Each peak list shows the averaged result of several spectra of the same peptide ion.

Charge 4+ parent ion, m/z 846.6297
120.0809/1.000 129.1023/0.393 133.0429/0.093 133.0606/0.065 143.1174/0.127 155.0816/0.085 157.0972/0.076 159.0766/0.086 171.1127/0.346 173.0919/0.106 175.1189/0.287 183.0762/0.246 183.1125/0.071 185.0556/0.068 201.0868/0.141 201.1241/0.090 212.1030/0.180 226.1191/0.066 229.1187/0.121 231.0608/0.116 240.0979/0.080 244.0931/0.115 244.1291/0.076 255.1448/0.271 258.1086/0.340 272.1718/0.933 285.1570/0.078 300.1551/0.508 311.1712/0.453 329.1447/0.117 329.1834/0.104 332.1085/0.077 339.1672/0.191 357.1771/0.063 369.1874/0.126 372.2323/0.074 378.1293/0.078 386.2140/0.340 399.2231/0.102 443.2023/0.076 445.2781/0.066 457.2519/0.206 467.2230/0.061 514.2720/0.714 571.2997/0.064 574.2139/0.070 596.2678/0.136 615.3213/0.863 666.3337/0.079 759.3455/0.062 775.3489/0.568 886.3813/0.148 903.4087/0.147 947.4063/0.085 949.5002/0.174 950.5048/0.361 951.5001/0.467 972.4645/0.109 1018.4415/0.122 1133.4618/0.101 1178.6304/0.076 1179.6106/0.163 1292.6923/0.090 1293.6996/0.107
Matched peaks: y1 = 175.1189 | y2 = 272.1718 | y3 = 386.2140 | y4 = 457.2519 | y5 = 514.2720 | y6 = 615.3213 | y7 = 775.3489 | y8 = 903.4087 | y9 = 1018.4415 | y10 = 1133.4618 | b2 = 201.0868 | b3 = 258.1086 | b4 = 357.1771 | b9 = 947.4063 | y2-17 = 255.1448 | y3-17 = 369.1874 | y8-17 = 886.3813 | y8-18^2 = 443.2023 | b2-18 = 183.0762 | b3-18 = 240.0979 | b4-18 = 339.1672 | b5-18 = 467.2230 | b6-18 = 596.2678 | a2 = 173.0919 | a4 = 329.1834 | int GV-28 = 129.1023 | int GV = 157.0972 | int TG = 159.0766 | int LS-18 = 183.1125 | int LS = 201.1241 | int NP = 212.1030 | int DD = 231.0608 | int DQ = 244.0931 | int DK = 244.1291 | int GVQ = 285.1570 | int LAN[Deamidated] = 300.1551 | int QEA = 329.1447 | int SED = 332.1085 | int FDD = 378.1293 | int LAN[Deamidated]V = 399.2231 | F immonium = 120.0809 | C(cam) immonium = 133.0429
Match: EAGVQEADFLAN[Deamidated]VDKLSEDAFDDQC[Carbamidomethyl]TGANPR, 0.90
PTMs: deamidation on N12 and carbamidomethylation on C25 | Molecular formula: C141H215N39O56S | Bond coverage: 14 of 30 | Residues whose order the peaks leave open: E1-A2, Q5-F9, L10-F21

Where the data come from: The sample comes from Escherichia coli. For these spectra the fragmentation method was HCD.